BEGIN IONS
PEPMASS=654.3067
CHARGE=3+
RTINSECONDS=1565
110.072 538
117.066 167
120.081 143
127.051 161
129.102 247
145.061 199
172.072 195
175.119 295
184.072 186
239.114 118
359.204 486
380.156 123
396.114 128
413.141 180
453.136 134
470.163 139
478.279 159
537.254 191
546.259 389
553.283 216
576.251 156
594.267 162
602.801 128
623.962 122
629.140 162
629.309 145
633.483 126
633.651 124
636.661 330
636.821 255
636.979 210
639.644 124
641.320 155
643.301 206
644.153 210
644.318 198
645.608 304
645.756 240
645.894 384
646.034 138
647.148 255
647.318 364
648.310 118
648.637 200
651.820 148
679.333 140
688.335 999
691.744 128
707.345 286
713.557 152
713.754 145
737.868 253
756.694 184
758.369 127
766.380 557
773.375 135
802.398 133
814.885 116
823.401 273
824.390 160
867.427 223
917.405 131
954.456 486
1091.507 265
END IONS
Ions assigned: 175.119 [y1] | 359.204 [y3] | 553.283 [y5] | 867.427 [y8] | 954.456 [y9] | 1091.507 [y10] | 546.259 [y10^2] | 602.801 [y11^2] | 688.335 [y13^2] | 737.868 [y14^2] | 766.380 [y15^2] | 823.401 [y16^2] | 145.061 [b2] | 537.254 [y10-H2O^2] | 679.333 [y13-H2O^2] | 814.885 [y16-NH3^2] | 127.051 [b2-H2O] | 184.072 [b3-H2O] | 413.141 [b5-NH3] | 470.163 [b6-NH3] | 117.066 [a2] | 648.310 [prec-H2O^3] | 648.637 [prec-NH3^3] | 172.072 [int(GN)] | 110.072 [immonium H]
Putative peptide: GSGNNGVGNIHSGAWGHPSR [99%]
Mods: none
Molecular formula: C81H121N31O27
Precursor error: -3.3 ppm
Cleavages seen: 12 of 19
Protein: Trinucleotide repeat-containing gene 6C protein (TNRC6C, Q9HCJ0)
Position in protein: 524-543
Measured neutral mass: 1959.898 Da

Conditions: Taxon: Homo sapiens. Sample conditions: strain: HEK293T; medium: DMEM with 10% fetal calf serum and 2 mM glutamine; method: Q Exactive, HCD, label-free. Peptides were produced with trypsin as the protease. The fragments were produced by HCD.